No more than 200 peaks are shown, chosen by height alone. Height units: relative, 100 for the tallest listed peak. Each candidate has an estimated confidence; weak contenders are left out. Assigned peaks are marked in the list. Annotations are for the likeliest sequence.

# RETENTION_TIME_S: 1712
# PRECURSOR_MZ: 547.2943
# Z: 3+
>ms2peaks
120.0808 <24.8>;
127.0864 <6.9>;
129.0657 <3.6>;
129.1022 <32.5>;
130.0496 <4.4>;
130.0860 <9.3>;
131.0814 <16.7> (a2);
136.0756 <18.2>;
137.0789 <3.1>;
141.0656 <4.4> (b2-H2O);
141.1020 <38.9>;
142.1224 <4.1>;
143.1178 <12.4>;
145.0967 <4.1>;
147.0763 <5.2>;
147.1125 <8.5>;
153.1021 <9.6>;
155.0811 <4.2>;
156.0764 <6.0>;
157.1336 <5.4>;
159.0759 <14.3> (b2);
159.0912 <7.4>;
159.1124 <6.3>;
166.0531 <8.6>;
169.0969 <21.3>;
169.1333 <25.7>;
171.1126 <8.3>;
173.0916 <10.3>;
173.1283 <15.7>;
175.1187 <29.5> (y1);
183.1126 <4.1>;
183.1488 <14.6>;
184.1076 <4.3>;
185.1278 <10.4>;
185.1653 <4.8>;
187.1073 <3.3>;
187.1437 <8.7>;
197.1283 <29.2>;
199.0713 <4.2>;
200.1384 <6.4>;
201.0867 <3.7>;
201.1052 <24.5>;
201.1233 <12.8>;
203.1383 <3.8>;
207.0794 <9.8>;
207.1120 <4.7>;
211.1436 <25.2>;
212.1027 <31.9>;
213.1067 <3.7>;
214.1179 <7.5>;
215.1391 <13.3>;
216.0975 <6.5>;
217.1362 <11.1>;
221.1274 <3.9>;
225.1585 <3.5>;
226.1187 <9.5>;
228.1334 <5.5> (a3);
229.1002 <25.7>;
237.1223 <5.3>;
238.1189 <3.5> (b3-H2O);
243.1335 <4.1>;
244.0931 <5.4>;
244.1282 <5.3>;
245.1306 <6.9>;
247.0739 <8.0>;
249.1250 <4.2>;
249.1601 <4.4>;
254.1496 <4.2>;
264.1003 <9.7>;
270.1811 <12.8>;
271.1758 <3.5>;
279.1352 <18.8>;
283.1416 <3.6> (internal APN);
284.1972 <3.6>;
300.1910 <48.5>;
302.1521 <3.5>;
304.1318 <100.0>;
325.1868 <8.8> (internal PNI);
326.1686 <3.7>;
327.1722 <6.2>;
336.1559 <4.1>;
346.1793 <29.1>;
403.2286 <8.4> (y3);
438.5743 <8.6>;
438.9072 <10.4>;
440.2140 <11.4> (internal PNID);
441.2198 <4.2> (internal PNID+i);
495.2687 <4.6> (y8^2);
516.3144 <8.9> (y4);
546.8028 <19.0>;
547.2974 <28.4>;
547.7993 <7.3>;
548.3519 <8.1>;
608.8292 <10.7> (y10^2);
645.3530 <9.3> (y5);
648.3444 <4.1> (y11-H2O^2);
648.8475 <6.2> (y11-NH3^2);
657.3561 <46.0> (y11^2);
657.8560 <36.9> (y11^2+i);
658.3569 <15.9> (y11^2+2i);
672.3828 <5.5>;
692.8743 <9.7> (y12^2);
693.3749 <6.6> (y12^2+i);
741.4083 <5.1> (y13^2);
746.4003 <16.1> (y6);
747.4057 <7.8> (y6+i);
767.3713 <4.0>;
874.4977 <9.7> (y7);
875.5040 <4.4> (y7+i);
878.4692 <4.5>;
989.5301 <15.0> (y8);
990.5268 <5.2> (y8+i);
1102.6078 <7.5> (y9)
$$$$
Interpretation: GTPAPNIDKTELVER
ID confidence: 99%
Mods: none | Precursor mass error: +2.1 ppm | Bonds covered: 12 of 14 | Protein: Aminopeptidase N (Anpep, P97449) | Position in protein: 144-158 | Species: Mus musculus | Observed mass: 1638.861 Da

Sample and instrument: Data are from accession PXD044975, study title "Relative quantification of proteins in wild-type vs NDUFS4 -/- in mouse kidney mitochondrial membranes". The sample comes from Mus musculus. The sample: material: kidney mitochondrial membranes; genotype: Ndufs4 knockout (-/-); health: Leigh syndrome model; time: age 4-5 weeks. enzyme=trypsin. Tandem mass spectra were obtained on Q Exactive HF by means of HCD fragmentation.